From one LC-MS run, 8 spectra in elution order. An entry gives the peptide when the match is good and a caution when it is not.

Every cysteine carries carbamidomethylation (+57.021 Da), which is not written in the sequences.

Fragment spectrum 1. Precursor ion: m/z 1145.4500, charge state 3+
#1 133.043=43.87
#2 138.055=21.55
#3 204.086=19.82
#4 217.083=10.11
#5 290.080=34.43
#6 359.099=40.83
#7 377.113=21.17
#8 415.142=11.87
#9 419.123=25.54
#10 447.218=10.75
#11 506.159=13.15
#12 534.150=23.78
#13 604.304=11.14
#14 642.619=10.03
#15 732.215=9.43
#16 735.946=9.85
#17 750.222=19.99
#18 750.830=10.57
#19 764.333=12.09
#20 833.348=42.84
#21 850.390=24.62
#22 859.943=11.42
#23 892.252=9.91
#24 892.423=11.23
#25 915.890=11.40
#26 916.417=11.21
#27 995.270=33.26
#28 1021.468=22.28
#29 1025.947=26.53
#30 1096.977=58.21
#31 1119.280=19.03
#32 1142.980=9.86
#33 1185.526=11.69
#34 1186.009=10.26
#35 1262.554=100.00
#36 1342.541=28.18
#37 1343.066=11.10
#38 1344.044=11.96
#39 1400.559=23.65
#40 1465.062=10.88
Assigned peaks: 604.304 y7, 764.333 y8 +C, 892.423 y9 +K, 1021.468 y10 +E, 750.830 y14²⁺, 850.390 y16²⁺ +AQ, 1025.947 y19²⁺ +GYM, 1185.526 y22²⁺ +STM, 1262.554 y24²⁺ +PG, 1342.541 y25²⁺ +C, 217.083 b2 +DT, 377.113 b3 +C, 506.159 b4 +E, 750.222 b6 +ED, 359.099 b3-H2O, 732.215 b6-H2O, 892.252 b7-H2O, 290.080 internal-CE, 419.123 internal-CEE, 534.150 internal-CEED, 133.043 C(cam) immonium
Call: DTCEEDCPGSTMGYMAQSTQYEKCGGGQSAK with an M+1 precursor
Conf.: 90%
Theoretical neutral mass: 3432.3309 Da
Residues whose order the peaks leave open: D1-T2, E5-D6, P8-G9, S10-M12, G13-M15, A16-Q17, S18-Y21, G25-K31

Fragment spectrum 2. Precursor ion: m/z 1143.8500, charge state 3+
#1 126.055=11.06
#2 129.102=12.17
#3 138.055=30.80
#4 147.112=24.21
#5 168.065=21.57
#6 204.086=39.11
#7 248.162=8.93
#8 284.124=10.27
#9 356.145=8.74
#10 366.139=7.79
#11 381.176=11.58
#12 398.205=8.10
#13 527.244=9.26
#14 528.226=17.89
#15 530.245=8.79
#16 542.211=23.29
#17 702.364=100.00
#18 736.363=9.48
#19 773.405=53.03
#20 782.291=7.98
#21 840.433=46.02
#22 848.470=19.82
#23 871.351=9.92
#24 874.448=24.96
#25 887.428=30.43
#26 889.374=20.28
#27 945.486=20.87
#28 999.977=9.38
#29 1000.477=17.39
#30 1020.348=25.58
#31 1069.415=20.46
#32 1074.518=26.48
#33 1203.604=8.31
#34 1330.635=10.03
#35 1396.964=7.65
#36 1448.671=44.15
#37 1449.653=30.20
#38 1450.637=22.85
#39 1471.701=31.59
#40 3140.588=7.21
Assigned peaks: 147.112 y1 +K, 248.162 y2 +T, 702.364 y6, 773.405 y7 +A, 874.448 y8 +T, 945.486 y9 +A, 1074.518 y10 +E, 736.363 y14²⁺, 999.977 y19²⁺, 530.245 b5, 889.374 b8 +TEE, 129.102 y1-H2O, 284.124 internal-PDA, 356.145 internal-EEP, 398.205 internal-PTAQ, 527.244 internal-PTAQE, 528.226 internal-PATEE, 542.211 internal-PDAEE, 1000.477 y19²⁺ M+1
Call: LSEEATEEPDAEEPATEEPTAQEATAPEEVTK with an M+1 precursor
Conf.: 90%
Theoretical neutral mass: 3427.5162 Da
Residues whose order the peaks leave open: L1-A5, T6-E8, P9-E13, P14-E18, P19-Q22, P27-V30

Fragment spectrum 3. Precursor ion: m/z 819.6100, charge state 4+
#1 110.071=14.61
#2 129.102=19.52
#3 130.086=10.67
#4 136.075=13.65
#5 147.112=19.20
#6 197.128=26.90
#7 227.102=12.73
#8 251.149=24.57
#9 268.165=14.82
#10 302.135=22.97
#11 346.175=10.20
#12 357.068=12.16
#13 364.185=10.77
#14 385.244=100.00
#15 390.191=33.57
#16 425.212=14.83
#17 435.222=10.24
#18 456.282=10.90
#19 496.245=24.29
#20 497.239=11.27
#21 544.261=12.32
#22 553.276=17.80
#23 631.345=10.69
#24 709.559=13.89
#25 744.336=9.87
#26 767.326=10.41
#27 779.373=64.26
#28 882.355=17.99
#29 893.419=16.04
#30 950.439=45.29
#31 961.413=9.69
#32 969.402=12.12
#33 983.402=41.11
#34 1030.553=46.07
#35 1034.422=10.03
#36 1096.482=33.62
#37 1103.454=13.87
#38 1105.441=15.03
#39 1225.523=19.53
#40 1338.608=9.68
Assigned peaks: 147.112 y1 +K, 553.276 y5, 779.373 y7 +PE, 390.191 y7²⁺, 893.419 y8 +N, 950.439 y9 +G, 130.086 y1-NH3, 1105.441 b19-NH3²⁺, 129.102 a1, 110.071 H immonium
Call: [Carbamyl]-LHCNSACLTNTTHCPEEASVGNPEGAFMK
Conf.: 60%
Other contenders: anything else (prob. 40%)

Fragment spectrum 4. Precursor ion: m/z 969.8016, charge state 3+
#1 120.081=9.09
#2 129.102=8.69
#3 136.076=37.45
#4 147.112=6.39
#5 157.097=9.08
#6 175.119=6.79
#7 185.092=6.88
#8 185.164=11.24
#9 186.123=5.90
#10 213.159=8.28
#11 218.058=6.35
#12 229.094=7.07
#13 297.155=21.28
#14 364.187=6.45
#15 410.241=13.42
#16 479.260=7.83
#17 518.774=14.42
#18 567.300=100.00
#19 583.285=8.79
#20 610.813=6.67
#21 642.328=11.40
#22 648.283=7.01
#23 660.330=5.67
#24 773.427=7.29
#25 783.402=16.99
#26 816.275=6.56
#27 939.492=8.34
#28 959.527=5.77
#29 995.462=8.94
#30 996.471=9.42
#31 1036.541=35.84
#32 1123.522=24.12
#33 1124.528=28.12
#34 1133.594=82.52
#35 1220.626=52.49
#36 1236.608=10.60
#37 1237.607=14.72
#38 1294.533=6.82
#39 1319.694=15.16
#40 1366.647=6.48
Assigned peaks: 175.119 y1 +R, 583.285 y5, 783.402 y7 +SI, 939.492 y9 +GV, 1036.541 y10 +P, 518.774 y10²⁺, 1133.594 y11 +P, 567.300 y11²⁺, 1220.626 y12 +S, 610.813 y12²⁺, 1319.694 y13 +V, 218.058 b2 +GC, 816.275 b8, 1294.533 b13-H2O, 129.102 internal-GV-CO, 157.097 internal-GV, 185.092 internal-SP, 185.164 internal-LV-CO, 213.159 internal-LV, 297.155 internal-PAQ, 364.187 internal-ISY, 410.241 internal-PAQI, 660.330 internal-PAQISY, 136.076 Y immonium
Call: GCSSSSSYPAQISYLVSPPGVSIASYSR
Conf.: 90%
Theoretical neutral mass: 2906.3756 Da
Residues whose order the peaks leave open: G1-C2, S3-Y8, P9-L15, G20-V21, S22-I23, A24-S27

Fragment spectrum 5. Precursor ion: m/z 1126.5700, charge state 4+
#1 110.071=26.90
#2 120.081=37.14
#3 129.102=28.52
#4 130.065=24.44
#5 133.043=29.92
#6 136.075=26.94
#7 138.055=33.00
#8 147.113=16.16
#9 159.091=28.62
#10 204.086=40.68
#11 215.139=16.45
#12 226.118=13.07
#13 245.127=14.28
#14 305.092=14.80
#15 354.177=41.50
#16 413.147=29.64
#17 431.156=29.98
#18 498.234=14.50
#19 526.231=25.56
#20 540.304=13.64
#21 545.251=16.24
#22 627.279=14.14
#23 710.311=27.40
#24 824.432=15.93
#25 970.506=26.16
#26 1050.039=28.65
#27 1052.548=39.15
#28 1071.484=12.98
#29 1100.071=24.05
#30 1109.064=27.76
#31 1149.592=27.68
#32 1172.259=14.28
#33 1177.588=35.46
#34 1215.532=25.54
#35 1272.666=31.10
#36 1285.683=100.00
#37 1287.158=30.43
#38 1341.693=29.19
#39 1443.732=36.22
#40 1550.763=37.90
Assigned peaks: 147.113 y1 +K, 824.432 y7, 1052.548 y19²⁺, 1285.683 y23²⁺, 1443.732 y26²⁺ +STQ, 431.156 b3 +EWD, 129.102 y1-H2O, 1100.071 y20-H2O²⁺, 413.147 b3-H2O, 526.231 b4-H2O, 627.279 b5-H2O, 354.177 internal-QPQ, 545.251 internal-NPFW, 110.071 H immonium, 120.081 F immonium, 159.091 W immonium
Call: EWDITTLNPFWNVSTQPQQLPRPQQVSDATTVGNHLQQK with an M+1 precursor
Conf.: 60%
Other contenders: anything else (prob. 40%)

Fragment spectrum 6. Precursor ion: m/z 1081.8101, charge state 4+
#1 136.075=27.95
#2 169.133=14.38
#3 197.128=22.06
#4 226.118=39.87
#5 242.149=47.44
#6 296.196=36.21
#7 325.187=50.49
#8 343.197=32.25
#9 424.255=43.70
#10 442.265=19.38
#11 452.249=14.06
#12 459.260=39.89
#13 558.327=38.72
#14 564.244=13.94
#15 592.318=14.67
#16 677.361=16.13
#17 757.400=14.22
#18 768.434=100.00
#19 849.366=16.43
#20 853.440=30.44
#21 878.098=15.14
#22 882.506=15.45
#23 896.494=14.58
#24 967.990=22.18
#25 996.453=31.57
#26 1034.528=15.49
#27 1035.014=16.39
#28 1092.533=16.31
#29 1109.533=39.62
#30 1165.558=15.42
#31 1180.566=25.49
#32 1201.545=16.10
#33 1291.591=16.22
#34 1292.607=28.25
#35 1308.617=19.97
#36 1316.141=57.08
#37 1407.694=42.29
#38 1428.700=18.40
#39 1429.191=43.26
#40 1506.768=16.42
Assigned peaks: 768.434 y7, 896.494 y8 +Q, 853.440 y15²⁺, 1034.528 y19²⁺, 1165.558 y21²⁺ +FN[Deamidated], 1316.141 y24²⁺ +PGF, 1428.700 y26²⁺ +PQ, 242.149 b2 +IQ, 343.197 b3 +T, 442.265 b4 +V, 325.187 b3-H2O, 424.255 b4-H2O, 882.506 b8-H2O, 169.133 internal-VP-CO, 197.128 internal-VP, 226.118 internal-PQ, 296.196 internal-VPV, 459.260 internal-PVVY, 558.327 internal-PVVYV, 564.244 internal-PGFFN[Deamidated], 136.075 Y immonium, 1429.191 y26²⁺ M+1
Call: IQTVPVVYVPTLGTPQPGFFN[Deamidated]STSSPPHFMSLQPPLAQSR
Conf.: 90%
Theoretical neutral mass: 4323.2038 Da
Residues whose order the peaks leave open: I1-Q2, P5-T14, P15-Q16, P17-F19, F20-N21, S22-S25, P26-L32, P34-R40

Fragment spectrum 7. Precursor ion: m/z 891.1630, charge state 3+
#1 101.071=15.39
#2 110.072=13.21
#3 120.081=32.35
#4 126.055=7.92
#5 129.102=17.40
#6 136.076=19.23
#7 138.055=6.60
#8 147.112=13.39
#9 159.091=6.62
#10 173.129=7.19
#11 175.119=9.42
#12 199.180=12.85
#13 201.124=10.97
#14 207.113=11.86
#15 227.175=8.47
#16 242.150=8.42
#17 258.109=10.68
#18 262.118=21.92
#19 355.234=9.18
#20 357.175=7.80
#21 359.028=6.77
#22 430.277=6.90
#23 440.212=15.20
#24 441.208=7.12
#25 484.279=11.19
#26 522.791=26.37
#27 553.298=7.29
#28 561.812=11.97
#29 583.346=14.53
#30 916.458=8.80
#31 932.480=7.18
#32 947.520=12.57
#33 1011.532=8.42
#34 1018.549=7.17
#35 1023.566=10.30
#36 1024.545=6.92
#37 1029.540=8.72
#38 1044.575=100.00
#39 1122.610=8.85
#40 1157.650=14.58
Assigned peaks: 147.112 y1 +K, 947.520 y9, 1044.575 y10 +P, 522.791 y10²⁺, 1157.650 y11 +L, 227.175 b2 +IL, 355.234 b3 +Q, 484.279 b4 +E, 583.346 b5 +V, 129.102 y1-H2O, 1122.610 b11-H2O, 199.180 a2, 173.129 internal-VT-CO, 201.124 internal-VT, 242.150 internal-LQ, 258.109 internal-QE, 262.118 internal-FN, 357.175 internal-QEV, 440.212 internal-PGGLD, 553.298 internal-PGGLDL, 101.071 Q immonium, 120.081 F immonium
Call: ILQEVTAGQTVFNILPGGLDLMTLK
Conf.: 90%
Theoretical neutral mass: 2670.4666 Da
Residues whose order the peaks leave open: T6-I14, G17-L24

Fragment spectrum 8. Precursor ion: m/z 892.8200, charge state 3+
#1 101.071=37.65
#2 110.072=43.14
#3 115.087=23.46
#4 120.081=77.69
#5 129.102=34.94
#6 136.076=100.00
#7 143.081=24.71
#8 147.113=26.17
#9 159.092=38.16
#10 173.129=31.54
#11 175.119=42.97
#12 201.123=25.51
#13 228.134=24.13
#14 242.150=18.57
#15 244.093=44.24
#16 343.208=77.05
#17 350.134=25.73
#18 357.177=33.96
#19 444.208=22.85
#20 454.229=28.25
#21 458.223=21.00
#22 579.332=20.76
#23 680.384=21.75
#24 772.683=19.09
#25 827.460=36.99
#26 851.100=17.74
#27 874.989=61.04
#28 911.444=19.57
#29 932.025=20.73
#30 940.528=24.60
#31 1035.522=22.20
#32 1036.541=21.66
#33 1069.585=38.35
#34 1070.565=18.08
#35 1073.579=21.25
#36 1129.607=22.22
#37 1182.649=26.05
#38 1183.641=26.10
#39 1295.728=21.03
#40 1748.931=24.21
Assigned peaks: 175.119 y1 +R, 343.208 y3 +PA, 579.332 y5 +HV, 680.384 y6 +T, 827.460 y7 +F, 940.528 y8 +L, 1069.585 y9 +E, 1182.649 y10 +L, 1295.728 y11 +L, 874.989 y15²⁺, 143.081 b2 +AA, 458.223 b5 +LDS, 115.087 a2, 173.129 internal-SI-CO, 201.123 internal-SI, 228.134 internal-IN, 244.093 internal-NE, 357.177 internal-INE, 444.208 internal-SINE, 454.229 internal-NELP, 110.072 H immonium, 120.081 F immonium
Call: AALDSINELPENILLELFTHVPAR with an M+1 precursor
Conf.: 90%
Theoretical neutral mass: 2674.4330 Da
Residues whose order the peaks leave open: L3-S5, I6-L9, P10-I13, H20-V21, P22-A23

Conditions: The sample comes from Homo sapiens. Sample conditions: material: ejaculated spermatozoa. The peptides come from proteins digested with trypsin. How were the ions fragmented? By HCD.